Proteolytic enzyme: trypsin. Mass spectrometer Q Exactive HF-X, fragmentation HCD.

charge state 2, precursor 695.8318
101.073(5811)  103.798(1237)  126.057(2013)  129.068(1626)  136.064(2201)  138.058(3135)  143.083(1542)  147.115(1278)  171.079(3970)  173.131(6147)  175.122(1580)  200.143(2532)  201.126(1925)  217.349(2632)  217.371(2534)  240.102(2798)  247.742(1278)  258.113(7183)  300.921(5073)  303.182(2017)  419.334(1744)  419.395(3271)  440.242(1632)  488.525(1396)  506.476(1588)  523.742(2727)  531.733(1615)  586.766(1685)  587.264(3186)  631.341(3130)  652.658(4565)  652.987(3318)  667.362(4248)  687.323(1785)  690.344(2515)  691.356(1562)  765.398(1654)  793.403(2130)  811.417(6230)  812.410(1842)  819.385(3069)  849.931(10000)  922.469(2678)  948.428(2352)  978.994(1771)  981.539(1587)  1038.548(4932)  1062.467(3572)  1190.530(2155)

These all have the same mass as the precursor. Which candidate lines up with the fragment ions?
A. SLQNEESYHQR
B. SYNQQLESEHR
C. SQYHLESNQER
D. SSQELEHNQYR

A, i.e. SLQNEESYHQR. The counts of b and y ions that match are 10 for A, 1 for B, 1 for C and 1 for D.

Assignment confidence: almost certain, 99%
Explained peaks:
101.073 → imm. Q
173.131 → a2
175.122 → y1
201.126 → b2
303.182 → y2
440.242 → y3
531.733 → y8++
586.766 → y9-H2O++
587.264 → y9-NH3++
687.323 → precursor-NH3++
690.344 → y5
819.385 → y6
948.428 → y7
1062.467 → y8
1190.530 → y9